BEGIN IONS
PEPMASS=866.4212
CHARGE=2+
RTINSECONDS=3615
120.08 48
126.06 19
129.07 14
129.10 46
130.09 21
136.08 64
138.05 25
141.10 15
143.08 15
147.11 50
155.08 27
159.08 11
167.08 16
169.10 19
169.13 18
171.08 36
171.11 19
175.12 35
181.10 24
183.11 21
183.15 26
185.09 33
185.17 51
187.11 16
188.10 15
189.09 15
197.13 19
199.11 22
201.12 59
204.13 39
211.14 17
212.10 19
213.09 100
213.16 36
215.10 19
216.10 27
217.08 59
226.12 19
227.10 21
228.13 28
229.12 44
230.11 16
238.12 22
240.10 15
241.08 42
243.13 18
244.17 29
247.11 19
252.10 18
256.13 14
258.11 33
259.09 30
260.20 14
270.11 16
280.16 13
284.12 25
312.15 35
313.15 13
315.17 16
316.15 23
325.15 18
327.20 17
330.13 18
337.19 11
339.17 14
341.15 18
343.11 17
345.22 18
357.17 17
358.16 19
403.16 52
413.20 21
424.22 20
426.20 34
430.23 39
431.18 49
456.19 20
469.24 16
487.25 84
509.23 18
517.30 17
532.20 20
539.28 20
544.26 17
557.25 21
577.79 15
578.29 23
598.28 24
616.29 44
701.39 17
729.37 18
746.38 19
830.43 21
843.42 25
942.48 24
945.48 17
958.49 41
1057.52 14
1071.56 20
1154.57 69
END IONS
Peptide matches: {"[-17.0265]-QYQEEIQELNEVAR": "90%"}
Precursor mass error: +9.6 ppm
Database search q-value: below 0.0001
Taxon: Felis catus
Measured neutral mass: 1730.828 Da
Residues the ladder does not order: Q1-Y2, L9-E11, V12-A13
What each peak is: 136.08 immonium Y; 175.12 y1; 247.11 a2; 345.22 y3; 403.16 b3; 532.20 b4; 701.39 y6; 729.37 y12++; 830.43 y7; 958.49 y8; 1071.56 y9

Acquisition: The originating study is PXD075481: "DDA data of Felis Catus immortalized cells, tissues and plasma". The biological source of the sample is Felis catus. Conditions of this sample: material: brain tissue; health: healthy. Protease used: trypsin. Fragmentation was carried out by HCD, with Q Exactive HF as the instrument.